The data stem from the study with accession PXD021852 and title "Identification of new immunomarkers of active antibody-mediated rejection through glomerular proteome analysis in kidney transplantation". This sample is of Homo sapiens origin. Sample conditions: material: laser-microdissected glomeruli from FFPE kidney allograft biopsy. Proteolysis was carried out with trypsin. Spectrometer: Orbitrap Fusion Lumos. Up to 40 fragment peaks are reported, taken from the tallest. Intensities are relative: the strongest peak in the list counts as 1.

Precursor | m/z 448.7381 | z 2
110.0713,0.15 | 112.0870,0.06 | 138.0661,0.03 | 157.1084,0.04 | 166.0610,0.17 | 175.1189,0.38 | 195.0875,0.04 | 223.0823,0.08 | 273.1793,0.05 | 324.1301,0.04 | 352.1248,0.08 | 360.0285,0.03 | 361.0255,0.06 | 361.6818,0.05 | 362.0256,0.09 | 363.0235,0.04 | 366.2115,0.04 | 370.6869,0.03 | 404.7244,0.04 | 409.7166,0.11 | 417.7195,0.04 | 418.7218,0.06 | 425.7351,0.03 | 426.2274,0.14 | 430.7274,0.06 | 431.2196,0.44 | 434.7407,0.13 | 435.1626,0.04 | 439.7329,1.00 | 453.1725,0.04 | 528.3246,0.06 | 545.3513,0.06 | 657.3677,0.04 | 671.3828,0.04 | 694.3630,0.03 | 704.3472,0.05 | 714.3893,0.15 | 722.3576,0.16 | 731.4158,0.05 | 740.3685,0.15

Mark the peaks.
439.7329 = p-H2O++ | 175.1189 = y1 | 166.0610 = b1 | 722.3576 = b6 | 714.3893 = y6-NH3 | 110.0713 = immonium H | 223.0823 = b2 | 352.1248 = b3 | 545.3513 = y4 | 112.0870 = immonium R-NH3 | 528.3246 = y4-NH3 | 273.1793 = y4++ | 361.6818 = b6++ | 731.4158 = y6 | 704.3472 = b6-H2O | 657.3677 = y5-NH3 | 195.0875 = a2 | 324.1301 = a3 | 453.1725 = b4 | 435.1626 = b4-H2O | 157.1084 = y1-H2O | 366.2115 = y6++ | 694.3630 = a6 | 138.0661 = a1

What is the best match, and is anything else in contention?
  [Formyl]-HGETLRR - fairly confident

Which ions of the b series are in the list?
b1, b2, b3, b4 and b6.

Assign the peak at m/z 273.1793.
m/z 273.1793 is identified as y4++, representing the last 4 residues (TLRR), charge 2+.

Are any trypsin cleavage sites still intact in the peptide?
1; cleavage was missed after R6.

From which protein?
Keratin, type II cuticular Hb3 (KRT83, P78385), residues 316 to 322; it is shared, with other genes numbering 4.